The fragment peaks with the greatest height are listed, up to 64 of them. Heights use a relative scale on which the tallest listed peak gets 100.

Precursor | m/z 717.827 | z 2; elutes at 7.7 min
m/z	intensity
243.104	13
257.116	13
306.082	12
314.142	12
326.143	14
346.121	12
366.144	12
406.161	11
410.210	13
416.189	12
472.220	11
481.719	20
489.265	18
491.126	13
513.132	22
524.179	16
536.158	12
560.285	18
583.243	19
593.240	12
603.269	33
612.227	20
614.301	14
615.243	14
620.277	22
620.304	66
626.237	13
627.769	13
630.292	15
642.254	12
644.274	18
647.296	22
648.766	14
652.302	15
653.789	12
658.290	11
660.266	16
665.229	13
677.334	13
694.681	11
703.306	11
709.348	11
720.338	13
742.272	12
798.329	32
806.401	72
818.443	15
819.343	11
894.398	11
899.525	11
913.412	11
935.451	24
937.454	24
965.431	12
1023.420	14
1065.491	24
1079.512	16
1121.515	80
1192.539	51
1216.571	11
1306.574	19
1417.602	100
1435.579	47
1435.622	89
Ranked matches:
  [Carbamidomethyl]-ANAGEESVMNLDK, likely, 75%
Precursor neutral mass: 1433.639 Da
Matched peaks:
243.104 b2
314.142 b3
346.121 internal EES
489.265 y4
603.269 y5-NH3
612.227 b6-NH3
620.304 y5
653.789 y12^2
798.329 b8-NH3
806.401 y7
935.451 y8
1121.515 y10
1192.539 y11
1306.574 y12

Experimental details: The material is from Mus musculus. Experimental condition: method: nanoLC-MS/MS, timsTOF Pro. The protease used was trypsin.